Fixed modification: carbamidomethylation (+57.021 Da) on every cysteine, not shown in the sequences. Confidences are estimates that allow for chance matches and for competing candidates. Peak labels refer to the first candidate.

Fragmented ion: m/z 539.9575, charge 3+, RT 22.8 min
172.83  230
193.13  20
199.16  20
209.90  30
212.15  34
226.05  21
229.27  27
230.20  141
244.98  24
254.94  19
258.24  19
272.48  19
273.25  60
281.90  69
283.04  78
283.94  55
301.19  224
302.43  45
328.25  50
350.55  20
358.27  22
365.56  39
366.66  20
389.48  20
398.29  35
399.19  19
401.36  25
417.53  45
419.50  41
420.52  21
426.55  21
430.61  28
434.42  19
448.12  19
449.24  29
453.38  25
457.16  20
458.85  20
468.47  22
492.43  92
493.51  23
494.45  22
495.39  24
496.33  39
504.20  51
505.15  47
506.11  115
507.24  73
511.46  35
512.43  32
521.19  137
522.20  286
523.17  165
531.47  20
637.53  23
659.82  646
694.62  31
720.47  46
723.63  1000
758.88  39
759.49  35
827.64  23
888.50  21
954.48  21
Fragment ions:
| m/z | ion |
|---|---|
| 212.15 | b(3)-H2O |
| 230.20 | b(3) |
| 301.19 | b(4) |
| 328.25 | y(3)-NH3 |
| 398.29 | b(5) |
| 492.43 | y(4) |
| 493.51 | y(4) iso1 |
| 506.11 | b(11)++ |
| 637.53 | b(13)++ |
| 659.82 | y(12)++ |
| 720.47 | y(6) |
| 723.63 | y(14)++ |
Top candidate: TAGAPATEAKLDFAVR (0.99)
Monoisotopic mass: 1616.8522 Da | Precursor error: -1.0 ppm | Matched intensity: 51% | Bond coverage: 8 of 15 | Source protein: Hydrolase (SLIV_07590, A0ABN4DRY3) | Cleavage: one end was not made by the enzyme

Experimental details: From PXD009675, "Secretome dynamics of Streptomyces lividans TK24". The sample was obtained from Streptomyces lividans TK24. The sample: strain: TK24; material: culture supernatant (secretome); medium: minimal medium; time: late-log exponential phase; method: in-solution digestion. Enzymatic digestion was performed using trypsin. Fragmentation used: CID. Fragment masses are of low resolution, good to about 0.5 m/z.